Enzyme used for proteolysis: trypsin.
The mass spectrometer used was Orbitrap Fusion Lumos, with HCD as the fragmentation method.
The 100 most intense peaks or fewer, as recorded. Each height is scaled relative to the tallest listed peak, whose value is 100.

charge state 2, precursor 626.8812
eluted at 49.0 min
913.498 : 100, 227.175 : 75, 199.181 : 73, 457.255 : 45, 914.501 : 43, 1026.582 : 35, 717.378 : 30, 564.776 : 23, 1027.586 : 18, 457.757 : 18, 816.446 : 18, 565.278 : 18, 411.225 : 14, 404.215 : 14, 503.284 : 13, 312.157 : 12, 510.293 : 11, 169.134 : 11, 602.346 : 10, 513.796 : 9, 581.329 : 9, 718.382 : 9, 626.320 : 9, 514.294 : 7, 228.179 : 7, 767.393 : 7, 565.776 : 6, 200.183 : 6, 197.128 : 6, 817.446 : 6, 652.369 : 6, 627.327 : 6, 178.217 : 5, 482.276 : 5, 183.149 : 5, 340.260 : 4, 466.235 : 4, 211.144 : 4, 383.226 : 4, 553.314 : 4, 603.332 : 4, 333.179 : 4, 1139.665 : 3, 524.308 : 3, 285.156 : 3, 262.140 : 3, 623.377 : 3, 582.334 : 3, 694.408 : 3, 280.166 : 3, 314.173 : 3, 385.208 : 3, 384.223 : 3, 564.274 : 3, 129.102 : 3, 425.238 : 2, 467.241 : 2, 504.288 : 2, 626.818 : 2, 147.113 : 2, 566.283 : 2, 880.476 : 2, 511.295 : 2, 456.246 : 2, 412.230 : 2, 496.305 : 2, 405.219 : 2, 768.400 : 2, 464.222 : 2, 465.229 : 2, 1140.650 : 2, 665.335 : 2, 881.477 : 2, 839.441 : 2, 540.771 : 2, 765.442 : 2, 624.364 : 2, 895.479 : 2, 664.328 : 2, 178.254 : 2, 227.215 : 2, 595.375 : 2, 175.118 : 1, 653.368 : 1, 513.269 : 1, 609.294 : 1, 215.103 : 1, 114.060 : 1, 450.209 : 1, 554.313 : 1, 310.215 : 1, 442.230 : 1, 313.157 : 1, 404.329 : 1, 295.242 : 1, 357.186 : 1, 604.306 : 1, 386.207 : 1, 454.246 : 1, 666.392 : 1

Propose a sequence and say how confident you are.
1. IILPVDVVAADK (prob. 99%)

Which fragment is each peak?
129.102 = y1-18, 147.113 = y1, 169.134 = internal-PV-28, 183.149 = internal-LP-28, 197.128 = internal-PV, 199.181 = a2, 200.183 = a2 iso1, 211.144 = internal-LP, 215.103 = internal-VD, 227.175 = b2, 228.179 = b2 iso1, 262.140 = y2, 310.215 = internal-LPV, 312.157 = internal-PVD, 313.157 = internal-PVD iso1, 314.173 = internal-VDV, 333.179 = y3, 340.260 = b3, 385.208 = internal-DVVA, 386.207 = y4-18, 404.215 = y4, 405.219 = y4 iso1, 411.225 = internal-PVDV, 412.230 = internal-PVDV iso1, 425.238 = internal-LPVD, 457.255 = y9^2, 457.757 = y9^2 iso1, 503.284 = y5, 504.288 = y5 iso1, 510.293 = internal-PVDVV, 511.295 = internal-PVDVV iso1, 513.796 = y10^2, 514.294 = y10^2 iso1, 581.329 = internal-PVDVVA, 582.334 = internal-PVDVVA iso1, 602.346 = y6, 717.378 = y7, 718.382 = y7 iso1, 816.446 = y8, 817.446 = y8 iso1, 913.498 = y9, 914.501 = y9 iso1, 1026.582 = y10, 1027.586 = y10 iso1, 1139.665 = y11

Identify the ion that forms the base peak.
The peak at m/z 913.498 is assigned to y9, which represents the last 9 residues (PVDVVAADK), charge 1+.